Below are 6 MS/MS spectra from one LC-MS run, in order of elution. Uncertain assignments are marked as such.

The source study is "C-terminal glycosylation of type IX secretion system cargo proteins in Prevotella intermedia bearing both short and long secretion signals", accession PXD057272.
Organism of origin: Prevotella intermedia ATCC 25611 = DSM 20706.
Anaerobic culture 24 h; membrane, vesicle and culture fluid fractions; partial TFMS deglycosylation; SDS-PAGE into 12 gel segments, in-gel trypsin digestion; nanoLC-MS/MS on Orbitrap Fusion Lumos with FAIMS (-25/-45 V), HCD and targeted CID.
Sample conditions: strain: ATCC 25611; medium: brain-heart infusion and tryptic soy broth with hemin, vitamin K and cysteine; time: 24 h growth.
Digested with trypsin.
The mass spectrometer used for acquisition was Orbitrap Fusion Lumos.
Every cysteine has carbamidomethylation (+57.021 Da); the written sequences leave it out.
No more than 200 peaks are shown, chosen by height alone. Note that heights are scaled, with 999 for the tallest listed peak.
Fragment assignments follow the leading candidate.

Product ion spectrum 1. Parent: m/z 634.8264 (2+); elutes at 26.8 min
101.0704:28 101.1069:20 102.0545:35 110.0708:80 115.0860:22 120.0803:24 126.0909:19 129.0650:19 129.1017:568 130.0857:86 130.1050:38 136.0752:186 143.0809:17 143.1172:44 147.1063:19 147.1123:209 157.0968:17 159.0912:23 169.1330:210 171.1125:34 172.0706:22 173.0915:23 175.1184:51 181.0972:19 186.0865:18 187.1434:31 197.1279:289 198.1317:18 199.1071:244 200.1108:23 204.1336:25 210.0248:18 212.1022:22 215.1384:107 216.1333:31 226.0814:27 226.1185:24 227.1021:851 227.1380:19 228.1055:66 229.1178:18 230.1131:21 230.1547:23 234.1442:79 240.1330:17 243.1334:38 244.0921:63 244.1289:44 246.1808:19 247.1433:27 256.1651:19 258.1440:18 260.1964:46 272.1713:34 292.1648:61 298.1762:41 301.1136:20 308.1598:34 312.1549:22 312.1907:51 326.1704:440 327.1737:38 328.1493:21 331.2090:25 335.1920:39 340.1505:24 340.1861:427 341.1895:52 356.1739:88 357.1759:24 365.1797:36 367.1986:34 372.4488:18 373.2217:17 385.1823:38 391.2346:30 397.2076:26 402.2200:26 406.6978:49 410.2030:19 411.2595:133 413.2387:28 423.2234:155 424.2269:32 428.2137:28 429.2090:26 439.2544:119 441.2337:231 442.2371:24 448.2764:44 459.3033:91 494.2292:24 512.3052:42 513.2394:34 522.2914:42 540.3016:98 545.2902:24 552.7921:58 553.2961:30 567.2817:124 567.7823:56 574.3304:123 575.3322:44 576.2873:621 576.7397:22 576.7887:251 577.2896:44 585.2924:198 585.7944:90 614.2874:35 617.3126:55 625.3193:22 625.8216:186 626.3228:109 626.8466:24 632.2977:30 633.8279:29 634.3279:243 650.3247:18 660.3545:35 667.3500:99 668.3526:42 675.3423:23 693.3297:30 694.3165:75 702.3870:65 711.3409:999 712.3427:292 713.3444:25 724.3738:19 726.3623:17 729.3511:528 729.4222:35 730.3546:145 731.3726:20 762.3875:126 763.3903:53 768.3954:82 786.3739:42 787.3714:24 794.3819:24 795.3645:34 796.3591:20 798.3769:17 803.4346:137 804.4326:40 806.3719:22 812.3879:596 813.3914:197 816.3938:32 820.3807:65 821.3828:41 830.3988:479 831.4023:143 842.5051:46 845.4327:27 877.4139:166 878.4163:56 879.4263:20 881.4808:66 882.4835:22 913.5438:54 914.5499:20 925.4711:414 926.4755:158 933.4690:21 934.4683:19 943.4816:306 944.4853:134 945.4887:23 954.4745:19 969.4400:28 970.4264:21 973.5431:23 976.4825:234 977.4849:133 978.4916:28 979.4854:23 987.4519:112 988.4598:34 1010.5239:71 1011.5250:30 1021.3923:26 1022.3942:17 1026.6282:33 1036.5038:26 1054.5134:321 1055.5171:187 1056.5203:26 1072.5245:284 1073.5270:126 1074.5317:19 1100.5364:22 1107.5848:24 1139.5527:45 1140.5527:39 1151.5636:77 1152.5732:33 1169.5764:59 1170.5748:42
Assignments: 147.1123: y1; 234.1442: y2; 335.1920: y3; 448.2764: y4; 726.3623: y6; 954.4745: y8; 1139.5527: y10; 429.2090: b4; 820.3807: b7; 933.4690: b8; 129.1017: y1-H2O; 130.0857: y1-NH3; 216.1333: y2-H2O; 545.2902: y5-H2O; 101.1069: a1; 625.3193: parent-H2O++; 625.8216: parent-NH3++; 634.3279: parent++; 101.0704: imm. Q; 136.0752: imm. Y; 130.1050: y1-H2O isotope; 626.3228: parent-NH3++ isotope; 821.3828: b7 isotope; 934.4683: b8 isotope; 1140.5527: y10 isotope
Best candidate: KGQDLYDITSK via the M+1 peak
Confidence: about even

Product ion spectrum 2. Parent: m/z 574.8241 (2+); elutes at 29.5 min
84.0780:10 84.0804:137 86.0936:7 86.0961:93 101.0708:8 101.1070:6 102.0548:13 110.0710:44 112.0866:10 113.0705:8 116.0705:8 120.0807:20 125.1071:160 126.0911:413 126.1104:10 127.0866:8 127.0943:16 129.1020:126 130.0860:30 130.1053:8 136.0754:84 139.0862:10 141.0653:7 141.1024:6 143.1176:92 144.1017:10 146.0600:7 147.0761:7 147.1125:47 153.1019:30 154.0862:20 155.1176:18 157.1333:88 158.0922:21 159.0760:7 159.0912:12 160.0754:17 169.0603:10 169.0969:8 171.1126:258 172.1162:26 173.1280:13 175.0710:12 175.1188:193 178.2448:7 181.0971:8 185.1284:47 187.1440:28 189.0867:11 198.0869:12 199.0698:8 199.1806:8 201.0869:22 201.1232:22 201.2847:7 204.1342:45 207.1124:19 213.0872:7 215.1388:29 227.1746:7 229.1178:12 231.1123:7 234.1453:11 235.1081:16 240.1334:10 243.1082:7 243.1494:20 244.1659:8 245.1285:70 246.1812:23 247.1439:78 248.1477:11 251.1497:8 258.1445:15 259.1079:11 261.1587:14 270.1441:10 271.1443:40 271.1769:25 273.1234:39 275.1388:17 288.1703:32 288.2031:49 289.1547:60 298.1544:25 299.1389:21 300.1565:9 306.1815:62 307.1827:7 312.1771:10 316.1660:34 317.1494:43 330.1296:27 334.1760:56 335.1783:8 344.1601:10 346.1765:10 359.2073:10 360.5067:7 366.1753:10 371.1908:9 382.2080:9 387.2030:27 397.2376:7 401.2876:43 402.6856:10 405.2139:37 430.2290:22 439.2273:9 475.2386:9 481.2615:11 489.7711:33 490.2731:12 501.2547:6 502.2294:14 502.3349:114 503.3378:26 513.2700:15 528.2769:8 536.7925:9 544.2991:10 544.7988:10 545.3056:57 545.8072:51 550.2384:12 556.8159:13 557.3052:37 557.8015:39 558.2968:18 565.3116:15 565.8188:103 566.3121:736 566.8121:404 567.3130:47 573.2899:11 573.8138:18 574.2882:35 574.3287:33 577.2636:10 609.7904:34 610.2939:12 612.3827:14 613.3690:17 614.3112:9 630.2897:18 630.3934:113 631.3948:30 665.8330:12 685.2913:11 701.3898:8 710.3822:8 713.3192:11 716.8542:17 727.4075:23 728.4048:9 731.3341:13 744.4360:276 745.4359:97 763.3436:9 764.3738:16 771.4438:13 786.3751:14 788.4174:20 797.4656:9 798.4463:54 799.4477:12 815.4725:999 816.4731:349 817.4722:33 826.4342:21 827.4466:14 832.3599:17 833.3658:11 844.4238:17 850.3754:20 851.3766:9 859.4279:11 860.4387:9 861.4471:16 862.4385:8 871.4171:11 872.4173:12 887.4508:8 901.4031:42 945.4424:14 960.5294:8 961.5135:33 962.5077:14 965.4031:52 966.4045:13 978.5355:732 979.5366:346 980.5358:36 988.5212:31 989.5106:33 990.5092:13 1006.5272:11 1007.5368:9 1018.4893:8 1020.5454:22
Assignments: 175.1188: y1; 288.2031: y2; 401.2876: y3; 502.3349: y4; 630.3934: y5; 744.4360: y6; 815.4725: y7; 978.5355: y8; 489.7711: y8++; 171.1126: b1; 334.1760: b2; 405.2139: b3; 861.4471: b7; 158.0922: y1-NH3; 271.1769: y2-NH3; 612.3827: y5-H2O; 613.3690: y5-NH3; 727.4075: y6-NH3; 797.4656: y7-H2O; 798.4463: y7-NH3; 960.5294: y8-H2O; 961.5135: y8-NH3; 481.2615: y8-NH3++; 316.1660: b2-H2O; 317.1494: b2-NH3; 387.2030: b3-H2O; 502.2294: b4-NH3; 630.2897: b5-NH3; 731.3341: b6-NH3; 366.1753: b6-NH3++; 844.4238: b7-NH3; 143.1176: a1; 306.1815: a2; 565.8188: parent-H2O++; 566.3121: parent-NH3++; 187.1440: internal TL-CO; 199.1806: internal LL-CO; 207.1124: internal YA-CO; 215.1388: internal TL; 227.1746: internal LL; 235.1081: internal YA; 243.1082: internal NQ; 84.0804: imm. K-NH3; 86.0961: imm. L/I; 101.0708: imm. Q; 101.1070: imm. K; 112.0866: imm. R-NH3; 136.0754: imm. Y; 172.1162: b1 isotope; 307.1827: a2 isotope; 335.1783: b2 isotope; 490.2731: y8++ isotope; 503.3378: y4 isotope; 566.8121: parent-NH3++ isotope; 567.3130: parent-NH3++ 2nd isotope; 631.3948: y5 isotope; 728.4048: y6-NH3 isotope; 745.4359: y6 isotope; 799.4477: y7-NH3 isotope; 816.4731: y7 isotope; 817.4722: y7 2nd isotope; 979.5366: y8 isotope; 980.5358: y8 2nd isotope
Best candidate: (ac)-KYANQTLLR
Confidence: highly likely
Error: -1.1 ppm | Cleavages seen: 8 of 8 | Protein match: Fructose-1,6-bisphosphate aldolase, class II (fba, A0A2A6ECV4) | Order not shown by the fragments: none

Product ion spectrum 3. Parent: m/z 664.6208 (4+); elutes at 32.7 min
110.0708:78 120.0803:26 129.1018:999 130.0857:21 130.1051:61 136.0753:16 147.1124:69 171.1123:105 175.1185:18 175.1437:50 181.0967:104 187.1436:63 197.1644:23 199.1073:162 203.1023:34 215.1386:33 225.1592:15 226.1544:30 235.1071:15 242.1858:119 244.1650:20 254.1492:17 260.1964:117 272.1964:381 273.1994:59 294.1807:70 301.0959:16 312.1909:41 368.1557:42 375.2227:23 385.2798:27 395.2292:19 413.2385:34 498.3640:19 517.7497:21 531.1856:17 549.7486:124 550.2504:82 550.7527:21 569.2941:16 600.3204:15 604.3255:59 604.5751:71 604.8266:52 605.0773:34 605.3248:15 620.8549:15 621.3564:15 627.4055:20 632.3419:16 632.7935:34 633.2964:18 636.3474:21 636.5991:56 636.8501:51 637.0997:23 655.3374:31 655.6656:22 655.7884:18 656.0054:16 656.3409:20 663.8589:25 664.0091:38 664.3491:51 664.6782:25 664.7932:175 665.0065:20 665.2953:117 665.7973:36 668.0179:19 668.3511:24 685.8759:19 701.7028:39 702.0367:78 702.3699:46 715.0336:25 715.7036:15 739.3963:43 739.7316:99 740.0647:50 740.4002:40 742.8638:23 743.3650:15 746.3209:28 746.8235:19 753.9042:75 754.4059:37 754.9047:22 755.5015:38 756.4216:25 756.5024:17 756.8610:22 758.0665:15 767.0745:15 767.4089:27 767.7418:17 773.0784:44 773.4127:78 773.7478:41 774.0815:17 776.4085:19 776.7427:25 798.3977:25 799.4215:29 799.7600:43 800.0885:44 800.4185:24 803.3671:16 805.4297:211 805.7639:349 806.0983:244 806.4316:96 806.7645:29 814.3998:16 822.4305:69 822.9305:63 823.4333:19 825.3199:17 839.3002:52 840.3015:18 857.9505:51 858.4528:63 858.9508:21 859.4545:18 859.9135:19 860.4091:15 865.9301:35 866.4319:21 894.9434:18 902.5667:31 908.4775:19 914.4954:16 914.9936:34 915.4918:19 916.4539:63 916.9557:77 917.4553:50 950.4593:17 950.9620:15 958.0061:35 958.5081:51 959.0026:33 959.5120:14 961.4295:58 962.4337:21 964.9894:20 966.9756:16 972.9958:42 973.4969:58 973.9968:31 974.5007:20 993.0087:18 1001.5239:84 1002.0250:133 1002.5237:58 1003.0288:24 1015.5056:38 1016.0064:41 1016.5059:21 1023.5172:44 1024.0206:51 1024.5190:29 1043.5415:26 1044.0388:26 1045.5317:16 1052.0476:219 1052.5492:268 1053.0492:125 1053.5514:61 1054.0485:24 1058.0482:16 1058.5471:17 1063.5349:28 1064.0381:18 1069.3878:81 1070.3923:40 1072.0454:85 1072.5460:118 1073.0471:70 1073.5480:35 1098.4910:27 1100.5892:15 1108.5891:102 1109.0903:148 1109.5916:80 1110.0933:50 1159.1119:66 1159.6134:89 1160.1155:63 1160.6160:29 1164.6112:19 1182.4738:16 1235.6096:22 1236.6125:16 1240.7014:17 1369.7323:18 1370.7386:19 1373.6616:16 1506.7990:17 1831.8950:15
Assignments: 147.1124: y1; 244.1650: y2; 755.5015: y6; 902.5667: y7; 1240.7014: y10; 620.8549: y10++; 1369.7323: y11; 1506.7990: y12; 753.9042: y12++; 822.4305: y13++; 857.9505: y14++; 914.4954: y15++; 958.0061: y16++; 1001.5239: y17++; 668.0179: y17+++; 1052.0476: y18++; 701.7028: y18+++; 1108.5891: y19++; 739.3963: y19+++; 1159.1119: y20++; 773.0784: y20+++; 805.4297: y21+++; 604.3255: y21++++; 636.3474: y22++++; 242.1858: b2; 767.0745: b20+++; 129.1018: y1-H2O; 130.0857: y1-NH3; 226.1544: y2-H2O; 993.0087: y17-NH3++; 1043.5415: y18-NH3++; 225.1592: b2-NH3; 294.1807: internal PTI-H2O; 312.1909: internal PTI; 413.2385: internal PTIT; 110.0708: imm. H; 120.0803: imm. F; 130.1051: y1-H2O isotope; 604.5751: y21++++ isotope; 604.8266: y21++++ 2nd isotope; 605.0773: y21++++ 3rd isotope; 621.3564: y10++ isotope; 636.5991: y22++++ isotope; 636.8501: y22++++ 2nd isotope; 637.0997: y22++++ 3rd isotope; 668.3511: y17+++ isotope; 702.0367: y18+++ isotope; 702.3699: y18+++ 2nd isotope; 739.7316: y19+++ isotope; 740.0647: y19+++ 2nd isotope; 740.4002: y19+++ 3rd isotope; 754.4059: y12++ isotope; 754.9047: y12++ 2nd isotope; 756.5024: y6 isotope; 767.4089: b20+++ isotope; 767.7418: b20+++ 2nd isotope; 773.4127: y20+++ isotope; 773.7478: y20+++ 2nd isotope; 774.0815: y20+++ 3rd isotope; 805.7639: y21+++ isotope; 806.0983: y21+++ 2nd isotope; 806.4316: y21+++ 3rd isotope; 822.9305: y13++ isotope; 823.4333: y13++ 2nd isotope; 858.4528: y14++ isotope; 858.9508: y14++ 2nd isotope; 859.4545: y14++ 3rd isotope; 958.5081: y16++ isotope; 959.0026: y16++ 2nd isotope; 959.5120: y16++ 3rd isotope; 1002.0250: y17++ isotope; 1002.5237: y17++ 2nd isotope; 1003.0288: y17++ 3rd isotope; 1044.0388: y18-NH3++ isotope; 1052.5492: y18++ isotope; 1053.0492: y18++ 2nd isotope; 1053.5514: y18++ 3rd isotope; 1109.0903: y19++ isotope; 1109.5916: y19++ 2nd isotope; 1110.0933: y19++ 3rd isotope; 1159.6134: y20++ isotope; 1160.1155: y20++ 2nd isotope; 1160.6160: y20++ 3rd isotope; 1370.7386: y11 isotope
Best candidate: IKPTITSSLAHHESNHFK(me)E(me)LLPK
Confidence: about even

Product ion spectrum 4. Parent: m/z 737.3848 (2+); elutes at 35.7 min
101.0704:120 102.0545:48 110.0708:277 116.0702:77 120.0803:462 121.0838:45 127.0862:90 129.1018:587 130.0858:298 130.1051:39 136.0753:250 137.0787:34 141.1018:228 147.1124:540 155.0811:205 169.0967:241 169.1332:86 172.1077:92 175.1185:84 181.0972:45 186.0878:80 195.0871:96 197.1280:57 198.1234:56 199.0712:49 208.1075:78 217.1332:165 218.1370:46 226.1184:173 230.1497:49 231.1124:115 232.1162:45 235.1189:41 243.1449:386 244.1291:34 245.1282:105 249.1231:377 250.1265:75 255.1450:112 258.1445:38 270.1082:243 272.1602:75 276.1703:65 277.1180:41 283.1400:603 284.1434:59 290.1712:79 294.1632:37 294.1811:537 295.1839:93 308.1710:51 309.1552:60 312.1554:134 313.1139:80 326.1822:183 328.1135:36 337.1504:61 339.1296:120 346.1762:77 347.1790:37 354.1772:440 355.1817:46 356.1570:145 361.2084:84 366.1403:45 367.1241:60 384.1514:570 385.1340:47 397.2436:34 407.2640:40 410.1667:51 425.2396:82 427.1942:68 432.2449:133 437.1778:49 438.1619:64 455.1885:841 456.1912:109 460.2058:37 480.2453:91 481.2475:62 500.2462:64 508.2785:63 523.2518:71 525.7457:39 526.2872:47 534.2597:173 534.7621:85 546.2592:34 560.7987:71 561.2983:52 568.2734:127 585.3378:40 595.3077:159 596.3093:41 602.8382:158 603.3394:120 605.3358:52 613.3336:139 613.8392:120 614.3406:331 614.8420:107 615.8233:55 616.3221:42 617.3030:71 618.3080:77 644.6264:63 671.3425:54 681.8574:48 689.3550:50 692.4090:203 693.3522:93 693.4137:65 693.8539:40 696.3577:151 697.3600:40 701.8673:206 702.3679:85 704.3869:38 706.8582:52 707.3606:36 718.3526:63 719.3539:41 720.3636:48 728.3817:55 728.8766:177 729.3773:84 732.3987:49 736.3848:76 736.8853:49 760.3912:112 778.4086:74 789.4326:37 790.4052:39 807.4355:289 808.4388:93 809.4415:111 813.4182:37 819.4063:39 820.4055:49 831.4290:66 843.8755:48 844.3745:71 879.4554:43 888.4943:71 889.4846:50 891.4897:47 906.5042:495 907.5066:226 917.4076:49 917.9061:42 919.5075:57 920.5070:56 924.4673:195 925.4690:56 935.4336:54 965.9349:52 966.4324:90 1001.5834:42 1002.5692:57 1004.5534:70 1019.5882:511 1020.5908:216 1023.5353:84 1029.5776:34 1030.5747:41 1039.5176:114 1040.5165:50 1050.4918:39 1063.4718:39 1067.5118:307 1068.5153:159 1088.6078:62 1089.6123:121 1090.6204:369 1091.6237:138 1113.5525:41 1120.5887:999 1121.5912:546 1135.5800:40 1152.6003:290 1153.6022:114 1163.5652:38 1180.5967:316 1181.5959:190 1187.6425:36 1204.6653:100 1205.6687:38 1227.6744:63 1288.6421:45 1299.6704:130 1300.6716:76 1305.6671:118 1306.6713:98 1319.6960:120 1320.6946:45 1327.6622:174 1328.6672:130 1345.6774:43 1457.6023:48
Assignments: 147.1124: y1; 294.1811: y2; 407.2640: y3; 692.4090: y5; 807.4355: y6; 906.5042: y7; 1019.5882: y8; 1090.6204: y9; 1204.6653: y10; 602.8382: y10++; 1319.6960: y11; 155.0811: b2; 270.1082: b3; 384.1514: b4; 455.1885: b5; 568.2734: b6; 1067.5118: b10; 534.2597: b10++; 1180.5967: b11; 1327.6622: b12; 129.1018: y1-H2O; 130.0858: y1-NH3; 276.1703: y2-H2O; 789.4326: y6-H2O; 790.4052: y6-NH3; 888.4943: y7-H2O; 889.4846: y7-NH3; 1001.5834: y8-H2O; 1002.5692: y8-NH3; 1187.6425: y10-NH3; 366.1403: b4-H2O; 367.1241: b4-NH3; 437.1778: b5-H2O; 438.1619: b5-NH3; 1050.4918: b10-NH3; 525.7457: b10-NH3++; 1163.5652: b11-NH3; 127.0862: a2; 356.1570: a4; 427.1942: a5; 1039.5176: a10; 1152.6003: a11; 1299.6704: a12; 728.3817: parent-H2O++; 728.8766: parent-NH3++; 186.0878: internal NA; 500.2462: internal VDRE; 102.0545: imm. E; 120.0803: imm. F; 121.0838: imm. F isotope; 130.1051: y1-H2O isotope; 295.1839: y2 isotope; 456.1912: b5 isotope; 534.7621: b10++ isotope; 603.3394: y10++ isotope; 693.4137: y5 isotope; 729.3773: parent-NH3++ isotope; 808.4388: y6 isotope; 907.5066: y7 isotope; 1020.5908: y8 isotope; 1040.5165: a10 isotope; 1068.5153: b10 isotope; 1091.6237: y9 isotope; 1153.6022: a11 isotope; 1181.5959: b11 isotope; 1205.6687: y10 isotope; 1300.6716: a12 isotope; 1320.6946: y11 isotope; 1328.6672: b12 isotope
Best candidate: (+26)-AGDNALVDREIFK
Confidence: about even

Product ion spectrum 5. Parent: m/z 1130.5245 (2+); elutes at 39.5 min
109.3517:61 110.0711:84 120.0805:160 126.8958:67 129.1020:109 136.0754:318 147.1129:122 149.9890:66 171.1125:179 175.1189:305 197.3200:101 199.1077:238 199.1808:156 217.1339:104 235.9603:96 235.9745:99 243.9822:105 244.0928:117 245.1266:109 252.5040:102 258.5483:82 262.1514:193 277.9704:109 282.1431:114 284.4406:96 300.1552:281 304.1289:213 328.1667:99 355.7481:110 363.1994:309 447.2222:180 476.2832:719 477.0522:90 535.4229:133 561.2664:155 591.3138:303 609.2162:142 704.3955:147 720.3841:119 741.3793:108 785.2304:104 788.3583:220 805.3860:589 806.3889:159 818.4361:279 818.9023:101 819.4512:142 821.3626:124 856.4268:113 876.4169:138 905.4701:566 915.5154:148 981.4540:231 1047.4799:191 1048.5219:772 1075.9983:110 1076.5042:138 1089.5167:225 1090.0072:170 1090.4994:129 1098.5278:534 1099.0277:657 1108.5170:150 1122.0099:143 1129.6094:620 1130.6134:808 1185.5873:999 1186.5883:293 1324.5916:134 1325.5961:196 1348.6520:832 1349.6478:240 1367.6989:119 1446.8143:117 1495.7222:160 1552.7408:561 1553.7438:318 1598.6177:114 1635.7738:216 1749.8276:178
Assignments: 175.1189: y1; 262.1514: y2; 363.1994: y3; 476.2832: y4; 591.3138: y5; 704.3955: y6; 818.4361: y7; 905.4701: y8; 1048.5219: y9; 1185.5873: y10; 1348.6520: y11; 1495.7222: y12; 1552.7408: y13; 199.1077: b2; 300.1552: b3; 447.2222: b4; 561.2664: b5; 245.1266: y2-NH3; 1635.7738: y14-CH4SO; 1749.8276: y15-CH4SO; 282.1431: b3-H2O; 171.1125: a2; 1098.5278: parent-CH4SO++; 1122.0099: parent-NH3++; 110.0711: imm. H; 120.0805: imm. F; 136.0754: imm. Y; 1099.0277: parent-CH4SO++ isotope; 1186.5883: y10 isotope; 1349.6478: y11 isotope; 1553.7438: y13 isotope
Best candidate: TPTFNM(ox)GFYHE(me)SNIDITSR
Confidence: highly likely
Error: +3.5 ppm | Cleavages seen: 17 of 18 | Order not shown by the fragments: T1-P2

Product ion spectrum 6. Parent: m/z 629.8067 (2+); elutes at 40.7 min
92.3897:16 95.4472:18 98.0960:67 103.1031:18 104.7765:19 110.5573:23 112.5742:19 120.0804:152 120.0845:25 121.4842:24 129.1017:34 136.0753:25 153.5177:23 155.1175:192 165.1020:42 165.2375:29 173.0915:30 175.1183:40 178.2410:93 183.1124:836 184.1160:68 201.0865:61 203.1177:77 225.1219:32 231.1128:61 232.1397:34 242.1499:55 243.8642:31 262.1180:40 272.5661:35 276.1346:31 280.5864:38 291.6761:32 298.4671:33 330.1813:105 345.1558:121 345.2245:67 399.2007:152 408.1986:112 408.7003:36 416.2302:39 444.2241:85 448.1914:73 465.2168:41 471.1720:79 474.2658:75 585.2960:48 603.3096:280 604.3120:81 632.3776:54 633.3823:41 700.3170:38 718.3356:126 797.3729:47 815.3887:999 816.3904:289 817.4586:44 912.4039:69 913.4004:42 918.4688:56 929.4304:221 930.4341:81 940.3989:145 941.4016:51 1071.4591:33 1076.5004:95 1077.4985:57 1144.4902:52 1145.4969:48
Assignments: 175.1183: y1; 232.1397: y2; 345.2245: y3; 474.2658: y4; 603.3096: y5; 718.3356: y6; 815.3887: y7; 408.1986: y7++; 929.4304: y8; 465.2168: y8++; 1076.5004: y9; 183.1124: b2; 330.1813: b3; 444.2241: b4; 585.2960: y5-H2O; 797.3729: y7-H2O; 912.4039: y8-NH3; 165.1020: b2-H2O; 98.0960: a1; 155.1175: a2; 416.2302: a4; 262.1180: internal FN; 471.1720: internal PDEE; 120.0804: imm. F; 184.1160: b2 isotope; 408.7003: y7++ isotope; 604.3120: y5 isotope; 816.3904: y7 isotope; 913.4004: y8-NH3 isotope; 930.4341: y8 isotope; 1077.4985: y9 isotope
Best candidate: (+26)-VGFNPDEEIGR
Confidence: highly likely
Error: -0.1 ppm | Cleavages seen: 9 of 10 | Protein match: Peptidase T (pepT, A0A2A6EH26) | Order not shown by the fragments: V1-G2